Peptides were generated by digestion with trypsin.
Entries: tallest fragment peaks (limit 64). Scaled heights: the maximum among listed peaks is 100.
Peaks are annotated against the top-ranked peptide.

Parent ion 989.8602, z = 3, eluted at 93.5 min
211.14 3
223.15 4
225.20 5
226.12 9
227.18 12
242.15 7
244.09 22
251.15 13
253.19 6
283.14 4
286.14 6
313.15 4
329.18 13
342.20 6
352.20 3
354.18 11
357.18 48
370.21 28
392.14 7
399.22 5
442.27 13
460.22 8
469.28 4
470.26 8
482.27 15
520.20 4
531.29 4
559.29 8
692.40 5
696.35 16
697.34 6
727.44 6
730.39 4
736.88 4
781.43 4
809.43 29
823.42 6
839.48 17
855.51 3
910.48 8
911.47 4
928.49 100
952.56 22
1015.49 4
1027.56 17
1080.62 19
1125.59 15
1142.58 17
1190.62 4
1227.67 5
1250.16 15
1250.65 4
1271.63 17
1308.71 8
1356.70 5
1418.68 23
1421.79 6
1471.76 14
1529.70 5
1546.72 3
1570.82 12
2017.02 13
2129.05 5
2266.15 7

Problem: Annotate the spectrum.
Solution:
- y3 +HLT, 370.21
- y4 +V, 469.28
- y6 +NF, 730.39
- y8 +PT, 928.49
- y9 +V, 1027.56
- y10 +D, 1142.58
- y11 +E, 1271.63
- y12 +F, 1418.68
- y17, 2017.02
- b2 +II, 227.18
- b3 +D, 342.20
- b4 +G, 399.22
- b5 +A, 470.26
- b9, 823.42
- b13, 1308.71
- b14 +I, 1421.79
- b23^2, 1250.16
- y3-H2O, 352.20
- y8-H2O, 910.48
- y8-NH3, 911.47
- y13-NH3, 1529.70
- a5, 442.27
- int. HL-CO, 223.15
- int. PQ, 226.12
- int. IQ, 242.15
- int. DGA, 244.09
- int. HL, 251.15
- int. PQG, 283.14
- int. IDG, 286.14
- int. PTN, 313.15
- int. GAPQ, 354.18
- int. IDGA, 357.18
- int. FED, 392.14
- int. PTNF, 460.22
- int. PQGAK, 482.27
- int. QFED, 520.20
- int. PTNFV, 559.29
- int. PTNFVH, 696.35

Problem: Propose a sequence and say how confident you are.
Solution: IIDGAPQGAKPLFIQFEDVPTNFVHLT
Match probability: 99%
Could also be: none found

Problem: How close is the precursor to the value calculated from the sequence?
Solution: m/z calculated: 989.8587. Resulting error: +1.5 ppm.

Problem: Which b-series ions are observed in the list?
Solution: b2, b3, b4, b5, b9, b13, b14 and b23.

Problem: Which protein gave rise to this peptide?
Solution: Presequence protease, mitochondrial (SMACR_03974, A0A8S9A2H5), residues 544 to 570.

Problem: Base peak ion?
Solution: Ion: y8. m/z: 928.49. Corresponds to the last 8 residues (PTNFVHLT), charge 1+.